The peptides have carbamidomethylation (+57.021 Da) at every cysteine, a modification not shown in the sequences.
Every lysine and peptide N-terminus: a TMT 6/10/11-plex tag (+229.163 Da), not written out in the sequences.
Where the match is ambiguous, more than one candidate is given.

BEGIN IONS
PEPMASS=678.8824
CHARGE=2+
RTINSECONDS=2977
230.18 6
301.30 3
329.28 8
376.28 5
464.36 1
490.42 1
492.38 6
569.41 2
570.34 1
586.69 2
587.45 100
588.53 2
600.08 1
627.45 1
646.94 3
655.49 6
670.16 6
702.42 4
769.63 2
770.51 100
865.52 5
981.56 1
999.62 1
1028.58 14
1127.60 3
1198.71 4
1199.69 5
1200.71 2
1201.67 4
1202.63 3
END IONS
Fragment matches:
376.28 y1
490.42 y2
587.45 y3
702.42 y4
865.52 y5
1028.58 y6
329.28 b1
492.38 b2
655.49 b3
770.51 b4
981.56 b6
569.41 y3-H2O
301.30 a1
464.36 a2
627.45 a3
670.16 parent-H2O^2+
588.53 y3 M+1
First choice: VYYDPNK
Match probability: 0.99
Chemical formula: C58[13C]8H99N11[15N]2O17
Monoisotopic mass: 1355.7491 Da
Error: +0.8 ppm
Cleavages seen: 6 of 6
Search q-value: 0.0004
Protein: WD repeat-containing protein 70 (WDR70, Q9NW82)
Location: 497-503
Taxon: Homo sapiens
Stretches of unproven order: none

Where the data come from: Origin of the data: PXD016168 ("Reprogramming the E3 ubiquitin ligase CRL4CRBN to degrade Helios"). The origin of the sample is Homo sapiens. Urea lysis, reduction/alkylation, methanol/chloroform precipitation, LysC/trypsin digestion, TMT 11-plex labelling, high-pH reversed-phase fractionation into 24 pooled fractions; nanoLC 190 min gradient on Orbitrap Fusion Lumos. Conditions of this sample: run type: fraction series; strain: Jurkat; material: cells; health: T-cell acute lymphoblastic leukemia cell line; time: 4 hours; tmt channels: vehicle (DMSO) x3, ALV1 1 µM, ALV2 1 µM; fraction: 15. The enzyme used for digestion was trypsin. Mass spectrometer Orbitrap Fusion Lumos, fragmentation CID. Low-resolution MS/MS; allow 0.5 m/z on fragment masses.